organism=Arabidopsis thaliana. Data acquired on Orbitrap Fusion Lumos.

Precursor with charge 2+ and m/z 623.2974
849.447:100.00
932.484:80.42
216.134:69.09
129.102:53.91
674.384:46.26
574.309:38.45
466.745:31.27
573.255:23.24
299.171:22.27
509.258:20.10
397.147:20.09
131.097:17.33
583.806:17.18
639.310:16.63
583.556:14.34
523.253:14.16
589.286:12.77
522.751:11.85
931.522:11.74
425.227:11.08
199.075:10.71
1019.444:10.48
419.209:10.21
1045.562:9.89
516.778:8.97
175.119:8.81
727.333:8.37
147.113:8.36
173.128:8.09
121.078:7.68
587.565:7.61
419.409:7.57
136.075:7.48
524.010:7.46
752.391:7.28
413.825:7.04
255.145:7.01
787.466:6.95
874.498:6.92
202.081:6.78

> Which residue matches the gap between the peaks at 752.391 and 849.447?
The peaks are 97.056 apart, matching proline (P) with residue mass 97.053.

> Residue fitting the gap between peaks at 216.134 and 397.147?
Observed difference: 181.013. Matching residue: threonine (T) with phosphorylation. Residue mass: 181.014.

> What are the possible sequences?
SKT[Phospho]PIETFSR
Reliability: 0.99

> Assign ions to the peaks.
175.12 (y1), 216.13 (b2), 299.17 (b3-H3PO4), 397.15 (b3), 425.23 (y7^2), 466.75 (y8-H3PO4^2), 574.31 (precursor-H3PO4^2), 639.31 (y5), 752.39 (y6), 849.45 (y7), 932.48 (y8-H3PO4)

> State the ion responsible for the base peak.
m/z 849.447 is labelled y7, which refers to the last 7 residues (PIETFSR), charge 1+.

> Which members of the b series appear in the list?
b2 and b3.

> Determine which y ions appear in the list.
y1, y5, y6 and y7.